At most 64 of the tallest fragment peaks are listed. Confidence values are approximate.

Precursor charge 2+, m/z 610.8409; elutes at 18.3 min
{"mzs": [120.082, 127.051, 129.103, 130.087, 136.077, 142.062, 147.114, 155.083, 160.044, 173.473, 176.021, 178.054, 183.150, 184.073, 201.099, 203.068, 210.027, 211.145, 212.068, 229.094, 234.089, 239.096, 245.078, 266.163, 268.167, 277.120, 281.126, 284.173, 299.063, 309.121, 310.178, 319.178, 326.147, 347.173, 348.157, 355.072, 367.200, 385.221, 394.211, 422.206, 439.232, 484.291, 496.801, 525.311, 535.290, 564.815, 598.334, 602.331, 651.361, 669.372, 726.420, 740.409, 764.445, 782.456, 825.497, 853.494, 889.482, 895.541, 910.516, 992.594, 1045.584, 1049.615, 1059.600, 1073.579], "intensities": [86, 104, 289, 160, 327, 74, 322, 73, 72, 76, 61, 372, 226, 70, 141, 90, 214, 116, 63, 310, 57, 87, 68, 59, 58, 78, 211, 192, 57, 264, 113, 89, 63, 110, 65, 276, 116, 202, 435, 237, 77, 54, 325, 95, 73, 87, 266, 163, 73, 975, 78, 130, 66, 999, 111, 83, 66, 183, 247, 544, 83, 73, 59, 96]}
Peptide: [Carbamidomethyl]-NGPILANVTHK, probability 0.80
Fragment matches:
  129.10 y1-H2O
  130.09 y1-NH3
  147.11 y1
  155.08 GP internal
  183.15 PI-CO internal
  201.10 a2
  211.15 PI internal
  212.07 b2-NH3
  229.09 b2
  266.16 y2-H2O
  268.17 GPI internal
  284.17 y2
  309.12 b3-NH3
  326.15 b3
  385.22 y3
  422.21 b4-NH3
  439.23 b4
  484.29 y4
  496.80 y9++
  525.31 y10++
  535.29 b5-NH3
  598.33 y5
  602.33 precursor-NH3++
  651.36 y6-H2O
  669.37 y6
  764.45 y7-H2O
  782.46 y7
  895.54 y8
  992.59 y9
  1049.62 y10

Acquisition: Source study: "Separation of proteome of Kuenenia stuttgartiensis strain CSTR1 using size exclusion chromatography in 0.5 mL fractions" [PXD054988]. Organism of origin: Candidatus Kuenenia stuttgartensis. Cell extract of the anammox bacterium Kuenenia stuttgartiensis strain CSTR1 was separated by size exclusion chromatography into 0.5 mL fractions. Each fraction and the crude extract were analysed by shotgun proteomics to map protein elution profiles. Digest: trypsin. Acquisition details: instrument Orbitrap Fusion, fragmentation HCD.